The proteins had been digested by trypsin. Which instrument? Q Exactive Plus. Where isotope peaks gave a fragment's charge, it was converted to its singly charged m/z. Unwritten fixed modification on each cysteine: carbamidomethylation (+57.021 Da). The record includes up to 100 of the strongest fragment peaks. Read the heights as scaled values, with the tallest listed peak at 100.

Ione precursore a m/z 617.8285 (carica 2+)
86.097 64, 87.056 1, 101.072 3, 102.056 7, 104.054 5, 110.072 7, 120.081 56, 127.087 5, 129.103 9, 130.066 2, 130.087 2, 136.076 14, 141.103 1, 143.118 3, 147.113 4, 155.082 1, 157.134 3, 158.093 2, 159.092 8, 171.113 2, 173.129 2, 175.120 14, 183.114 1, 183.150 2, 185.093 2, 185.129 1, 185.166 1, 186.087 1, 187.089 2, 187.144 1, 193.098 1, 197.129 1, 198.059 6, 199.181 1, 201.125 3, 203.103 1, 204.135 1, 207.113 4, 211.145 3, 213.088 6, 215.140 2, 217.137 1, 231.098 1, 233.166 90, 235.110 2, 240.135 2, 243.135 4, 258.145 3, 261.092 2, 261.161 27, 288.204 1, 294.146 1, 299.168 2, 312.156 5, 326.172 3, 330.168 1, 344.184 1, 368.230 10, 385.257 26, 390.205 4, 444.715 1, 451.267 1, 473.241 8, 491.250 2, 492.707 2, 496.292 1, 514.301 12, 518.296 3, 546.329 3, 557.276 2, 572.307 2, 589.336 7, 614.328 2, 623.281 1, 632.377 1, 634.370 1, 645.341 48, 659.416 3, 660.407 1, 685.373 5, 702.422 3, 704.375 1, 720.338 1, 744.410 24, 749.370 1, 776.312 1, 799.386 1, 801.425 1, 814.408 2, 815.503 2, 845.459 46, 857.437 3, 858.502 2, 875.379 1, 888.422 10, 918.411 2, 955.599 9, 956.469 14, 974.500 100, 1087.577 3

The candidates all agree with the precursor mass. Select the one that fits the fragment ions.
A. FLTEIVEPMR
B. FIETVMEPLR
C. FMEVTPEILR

B, peptide FIETVMEPLR. How many b and y ions does each candidate match? 6 for A, 12 for B and 3 for C.

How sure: confident
Fragment matches:
- 86.10: Imm-L/I
- 102.06: Imm-E
- 104.05: Imm-M
- 120.08: Imm-F
- 158.09: y1-NH3+
- 173.13: internal TV-CO
- 175.12: y1+
- 183.11: internal TV-H2O
- 183.15: internal PL-CO
- 201.13: internal TV
- 203.10: internal ET-CO
- 211.15: internal PL
- 213.09: internal ET-H2O
- 215.14: internal IE-CO
- 231.10: internal ET
- 233.17: a2+
- 243.14: internal IE
- 261.09: internal ME
- 261.16: b2+
- 288.20: y2+
- 312.16: internal ETV-H2O
- 326.17: internal IET-H2O
- 330.17: internal ETV
- 344.18: internal IET
- 368.23: y3-NH3+
- 385.26: y3+
- 390.21: b3+
- 473.24: b4-H2O+
- 491.25: b4+
- 496.29: y4-H2O+
- 514.30: y4+
- 572.31: b5-H2O+
- 645.34: y5+
- 744.41: y6+
- 845.46: y7+
- 974.50: y8+
- 1087.58: y9+